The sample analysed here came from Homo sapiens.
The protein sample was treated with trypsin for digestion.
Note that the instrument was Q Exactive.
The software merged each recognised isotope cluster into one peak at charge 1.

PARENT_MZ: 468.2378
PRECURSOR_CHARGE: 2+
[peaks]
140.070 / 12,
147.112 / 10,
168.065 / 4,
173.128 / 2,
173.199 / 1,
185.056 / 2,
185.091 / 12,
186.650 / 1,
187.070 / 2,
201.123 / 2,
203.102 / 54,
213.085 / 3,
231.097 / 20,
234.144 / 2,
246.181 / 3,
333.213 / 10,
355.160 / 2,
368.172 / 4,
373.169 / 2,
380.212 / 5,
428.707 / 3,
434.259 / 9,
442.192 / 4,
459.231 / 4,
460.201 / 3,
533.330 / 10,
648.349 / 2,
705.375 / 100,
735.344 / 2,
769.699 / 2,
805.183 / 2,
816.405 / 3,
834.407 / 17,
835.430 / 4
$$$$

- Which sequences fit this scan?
  TEGDVTSVK
Confidence: almost certain

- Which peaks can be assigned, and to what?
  {"y1": 147.112, "y2": 246.181, "y3": 333.213, "y4": 434.259, "y5": 533.330, "y6": 648.349, "y7": 705.375, "y8": 834.407, "b2": 231.097, "y8-H2O": 816.405, "b2-H2O": 213.085, "a2": 203.102, "prec-H2O++": 459.231, "internal-VT-CO": 173.128, "internal-EG": 187.070, "internal-VT": 201.123, "internal-GDVT": 373.169}

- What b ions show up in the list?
  b2.

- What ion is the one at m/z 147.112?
  m/z 147.112 represents y1, namely the last residue (K), charge 1+.

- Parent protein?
  T-complex protein 1 subunit theta (CCT8, P50990), residues 227 to 235.

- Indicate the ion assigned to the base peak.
  The ion at m/z 705.375 is y7, corresponding to the last 7 residues (GDVTSVK), charge 1+.